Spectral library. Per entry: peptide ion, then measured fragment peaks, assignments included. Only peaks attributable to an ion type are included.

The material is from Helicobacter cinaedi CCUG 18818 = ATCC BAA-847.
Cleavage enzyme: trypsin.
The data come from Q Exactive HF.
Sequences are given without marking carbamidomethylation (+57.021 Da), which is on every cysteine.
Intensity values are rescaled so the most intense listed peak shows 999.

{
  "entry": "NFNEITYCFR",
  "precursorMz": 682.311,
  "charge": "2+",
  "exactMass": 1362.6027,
  "mz_values": [120.081, 133.043, 136.076, 158.092, 175.120, 187.146, 215.140, 234.124, 262.119, 305.159, 322.187, 324.099, 339.167, 357.178, 359.135, 376.161, 391.164, 425.147, 465.192, 482.214, 488.178, 505.205, 628.260, 645.282, 702.305, 746.329, 859.411, 970.445, 988.456, 1102.499],
  "intensity_values": [616, 63, 175, 44, 234, 41, 51, 831, 426, 39, 93, 40, 38, 51, 132, 145, 59, 44, 144, 189, 52, 116, 56, 311, 72, 999, 657, 73, 395, 691],
  "ann": ["Imm-F", "Imm-C(cam)", "Imm-Y", "y1-NH3", "y1", "internal IT-CO", "internal IT", "a2", "b2", "y2-NH3", "y2", "internal YC", "internal NEI-H2O", "internal NEI", "b3-NH3", "b3", "internal FNE", "internal TYC", "y3-NH3", "y3", "b4-NH3", "b4", "y4-NH3", "y4", "b6-NH3", "y5", "y6", "y7-H2O", "y7", "y8"]
}
Probability: 0.99